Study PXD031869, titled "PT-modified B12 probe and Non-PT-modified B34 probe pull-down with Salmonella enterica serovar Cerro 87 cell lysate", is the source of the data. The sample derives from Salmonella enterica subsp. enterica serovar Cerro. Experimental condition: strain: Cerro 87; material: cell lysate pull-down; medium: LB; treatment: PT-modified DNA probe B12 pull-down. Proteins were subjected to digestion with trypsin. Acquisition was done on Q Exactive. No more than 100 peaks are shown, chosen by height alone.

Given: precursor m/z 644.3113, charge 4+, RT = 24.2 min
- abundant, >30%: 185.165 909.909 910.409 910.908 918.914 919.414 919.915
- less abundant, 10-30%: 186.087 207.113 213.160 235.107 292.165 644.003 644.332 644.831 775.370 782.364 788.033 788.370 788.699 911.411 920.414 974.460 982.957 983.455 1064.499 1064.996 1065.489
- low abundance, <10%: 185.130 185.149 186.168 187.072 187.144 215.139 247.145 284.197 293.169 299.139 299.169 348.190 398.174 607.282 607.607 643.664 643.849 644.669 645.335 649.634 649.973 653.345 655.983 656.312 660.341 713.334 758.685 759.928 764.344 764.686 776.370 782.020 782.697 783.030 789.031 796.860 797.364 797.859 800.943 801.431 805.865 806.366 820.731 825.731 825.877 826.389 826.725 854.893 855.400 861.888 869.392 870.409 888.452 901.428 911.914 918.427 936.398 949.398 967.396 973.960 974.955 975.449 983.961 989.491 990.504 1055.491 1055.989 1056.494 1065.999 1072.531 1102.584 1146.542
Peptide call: not identified
Neutral mass: 2573.216 Da